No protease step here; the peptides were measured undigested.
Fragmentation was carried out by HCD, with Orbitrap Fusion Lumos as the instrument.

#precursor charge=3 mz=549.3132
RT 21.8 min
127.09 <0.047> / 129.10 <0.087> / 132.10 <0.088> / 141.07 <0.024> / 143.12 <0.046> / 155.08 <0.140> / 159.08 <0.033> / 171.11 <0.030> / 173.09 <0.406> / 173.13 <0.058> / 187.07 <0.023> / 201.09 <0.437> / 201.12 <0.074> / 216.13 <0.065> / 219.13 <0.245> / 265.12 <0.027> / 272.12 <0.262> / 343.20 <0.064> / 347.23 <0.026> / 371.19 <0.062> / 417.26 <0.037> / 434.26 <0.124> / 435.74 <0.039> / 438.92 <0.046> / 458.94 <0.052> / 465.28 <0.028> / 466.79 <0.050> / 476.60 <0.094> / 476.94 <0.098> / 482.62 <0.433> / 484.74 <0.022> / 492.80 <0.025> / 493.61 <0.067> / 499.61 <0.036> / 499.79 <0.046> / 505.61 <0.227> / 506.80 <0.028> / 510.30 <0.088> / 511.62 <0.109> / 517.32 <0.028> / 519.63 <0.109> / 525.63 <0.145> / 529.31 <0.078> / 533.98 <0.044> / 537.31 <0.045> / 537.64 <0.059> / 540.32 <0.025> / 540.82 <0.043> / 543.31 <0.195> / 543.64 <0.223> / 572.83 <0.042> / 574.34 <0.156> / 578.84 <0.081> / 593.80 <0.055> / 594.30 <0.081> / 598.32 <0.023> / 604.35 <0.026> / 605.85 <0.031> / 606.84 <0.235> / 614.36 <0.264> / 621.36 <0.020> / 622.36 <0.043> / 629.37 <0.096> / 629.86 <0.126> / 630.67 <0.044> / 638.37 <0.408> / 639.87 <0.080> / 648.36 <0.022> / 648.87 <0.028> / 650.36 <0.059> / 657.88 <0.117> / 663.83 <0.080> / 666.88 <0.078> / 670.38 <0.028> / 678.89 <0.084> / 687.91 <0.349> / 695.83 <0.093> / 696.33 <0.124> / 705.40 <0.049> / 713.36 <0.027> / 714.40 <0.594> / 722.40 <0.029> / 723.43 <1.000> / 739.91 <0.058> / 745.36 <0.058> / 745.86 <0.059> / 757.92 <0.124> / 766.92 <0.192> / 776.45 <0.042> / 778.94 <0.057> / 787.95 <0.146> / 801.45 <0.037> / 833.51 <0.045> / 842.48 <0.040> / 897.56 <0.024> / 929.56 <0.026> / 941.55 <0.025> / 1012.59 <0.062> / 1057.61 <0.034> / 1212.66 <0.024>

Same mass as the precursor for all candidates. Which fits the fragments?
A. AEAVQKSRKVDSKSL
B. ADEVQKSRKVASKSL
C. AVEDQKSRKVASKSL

Final answer: A, AEAVQKSRKVDSKSL.

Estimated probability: 99%
Fragment ions:
m/z 132.10: y1
m/z 143.12: int. AV-CO
m/z 171.11: int. AV
m/z 173.09: a2
m/z 201.09: b2
m/z 201.12: y2-H2O
m/z 216.13: int. KS
m/z 219.13: y2
m/z 272.12: b3
m/z 343.20: a4
m/z 347.23: y3
m/z 371.19: b4
m/z 434.26: y4
m/z 435.74: b8²⁺
m/z 458.94: y12³⁺
m/z 482.62: y13³⁺
m/z 499.79: b9²⁺
m/z 510.30: y9²⁺
m/z 525.63: y14³⁺
m/z 540.32: b10-H2O²⁺
m/z 543.31: parent-H2O³⁺
m/z 543.64: parent-NH3³⁺
m/z 574.34: y10²⁺
m/z 598.32: b11-NH3²⁺
m/z 606.84: b11²⁺
m/z 629.37: y11-H2O²⁺
m/z 629.86: y11-NH3²⁺
m/z 638.37: y11²⁺
m/z 648.36: y6
m/z 650.36: b12²⁺
m/z 687.91: y12²⁺
m/z 705.40: b13-H2O²⁺
m/z 714.40: b13²⁺
m/z 723.43: y13²⁺
m/z 757.92: b14²⁺
m/z 776.45: y7
m/z 778.94: y14-H2O²⁺
m/z 787.95: y14²⁺
m/z 1212.66: b11